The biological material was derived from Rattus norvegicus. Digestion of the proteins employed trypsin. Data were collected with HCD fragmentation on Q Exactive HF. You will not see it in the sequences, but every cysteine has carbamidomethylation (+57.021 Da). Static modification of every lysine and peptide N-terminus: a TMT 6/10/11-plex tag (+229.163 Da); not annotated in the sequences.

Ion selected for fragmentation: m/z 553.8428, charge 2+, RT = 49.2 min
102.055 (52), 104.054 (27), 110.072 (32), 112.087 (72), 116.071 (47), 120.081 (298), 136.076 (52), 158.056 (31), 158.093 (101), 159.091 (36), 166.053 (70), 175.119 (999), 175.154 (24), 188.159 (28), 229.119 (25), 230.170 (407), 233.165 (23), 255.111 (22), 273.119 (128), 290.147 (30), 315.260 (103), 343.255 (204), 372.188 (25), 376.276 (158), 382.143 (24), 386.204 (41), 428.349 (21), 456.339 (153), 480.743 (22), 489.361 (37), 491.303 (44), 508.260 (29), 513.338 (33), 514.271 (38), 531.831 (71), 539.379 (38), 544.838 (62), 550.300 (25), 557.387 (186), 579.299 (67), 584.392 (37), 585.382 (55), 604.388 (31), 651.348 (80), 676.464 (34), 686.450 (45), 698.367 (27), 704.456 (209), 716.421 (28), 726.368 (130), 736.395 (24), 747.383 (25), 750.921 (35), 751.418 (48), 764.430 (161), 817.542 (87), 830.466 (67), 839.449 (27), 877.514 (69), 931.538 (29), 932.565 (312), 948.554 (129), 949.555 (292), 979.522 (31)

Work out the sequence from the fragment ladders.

Given a precursor m/z of 553.8428 and a charge of 2+, the neutral mass equals 1105.671 Da.

y ions in order from the C-terminus, measured from water plus a proton (19.018):
y1 175.119: +156.101 = R
y2 290.147: +115.028 = D
y4 550.300: +260.153 = maybe F + L/I; order not shown
y5 651.348: +101.048 = T
y6 764.430: +113.082 = L/I
Gap between the last y ion and the whole peptide (MH+): 342.25 = L/I with the terminal +229.16

b series, N-terminal residue first, counted from a proton (1.007):
b1 343.255: +342.248 = L/I with the terminal +229.16
b2 456.339: +113.084 = L/I
b3 557.387: +101.048 = T
b4 704.456: +147.069 = F
b5 817.542: +113.086 = L/I
b6 932.565: +115.023 = D
Delta (MH+ - H2O - last b): 156.10 = R

This spectrum was matched to LLTFLDR, which has a computed mass of 1105.670 Da. The ladders do not distinguish L from I.

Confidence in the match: almost certain, 99%
Peak annotations: 175.119 [y1+], 290.147 [y2+], 550.300 [y4+], 651.348 [y5+], 764.430 [y6+], 343.255 [b1+], 456.339 [b2+], 557.387 [b3+], 704.456 [b4+], 817.542 [b5+], 932.565 [b6+], 158.093 [y1-NH3+], 273.119 [y2-NH3+], 386.204 [y3-NH3+], 539.379 [b3-H2O+], 686.450 [b4-H2O+], 315.260 [a1+], 428.349 [a2+], 676.464 [a4+], 544.838 [precursor-H2O++], 229.119 [int. LD], 112.087 [immonium R-NH3], 120.081 [immonium F], 230.170 [intact tag]